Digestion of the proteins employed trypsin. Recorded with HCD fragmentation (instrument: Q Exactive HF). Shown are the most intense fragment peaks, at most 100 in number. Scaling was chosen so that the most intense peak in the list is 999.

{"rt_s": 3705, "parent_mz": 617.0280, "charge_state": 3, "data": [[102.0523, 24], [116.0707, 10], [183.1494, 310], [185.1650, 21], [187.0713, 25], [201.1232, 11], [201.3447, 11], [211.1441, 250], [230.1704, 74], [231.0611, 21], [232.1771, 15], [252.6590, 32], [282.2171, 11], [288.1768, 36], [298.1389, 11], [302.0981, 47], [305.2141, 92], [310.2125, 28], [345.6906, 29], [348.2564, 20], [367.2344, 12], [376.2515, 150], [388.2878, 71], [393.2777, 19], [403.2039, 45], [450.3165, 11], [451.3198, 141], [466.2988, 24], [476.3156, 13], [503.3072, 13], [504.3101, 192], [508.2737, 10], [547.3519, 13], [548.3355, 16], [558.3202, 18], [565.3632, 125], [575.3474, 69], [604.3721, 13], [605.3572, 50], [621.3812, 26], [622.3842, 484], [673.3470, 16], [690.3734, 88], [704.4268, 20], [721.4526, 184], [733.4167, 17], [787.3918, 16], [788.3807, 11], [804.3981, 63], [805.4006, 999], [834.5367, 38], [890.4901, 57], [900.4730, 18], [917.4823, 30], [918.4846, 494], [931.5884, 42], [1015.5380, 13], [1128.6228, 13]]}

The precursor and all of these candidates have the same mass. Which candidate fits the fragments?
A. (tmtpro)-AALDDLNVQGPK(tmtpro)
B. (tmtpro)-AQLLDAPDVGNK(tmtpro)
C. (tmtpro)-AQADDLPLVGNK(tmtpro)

C: (tmtpro)-AQADDLPLVGNK(tmtpro).

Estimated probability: 99%
Interpreted peaks: 183.1494 (internal LP-CO), 187.0713 (internal AD), 211.1441 (internal LP), 231.0611 (internal DD), 302.0981 (internal ADD), 305.2141 (intact tag), 310.2125 (internal PLV), 348.2564 (a1), 367.2344 (internal PLVG), 376.2515 (b1), 451.3198 (y1), 466.2988 (y6^2), 476.3156 (a2), 504.3101 (b2), 547.3519 (a3), 548.3355 (y2-NH3), 558.3202 (b3-NH3), 565.3632 (y2), 575.3474 (b3), 604.3721 (y3-H2O), 605.3572 (y3-NH3), 622.3842 (y3), 673.3470 (b4-NH3), 690.3734 (b4), 704.4268 (y4-NH3), 721.4526 (y4), 787.3918 (b5-H2O), 788.3807 (b5-NH3), 805.4006 (b5), 834.5367 (y5), 890.4901 (a6), 900.4730 (b6-H2O), 918.4846 (b6), 931.5884 (y6), 1015.5380 (b7), 1128.6228 (b8)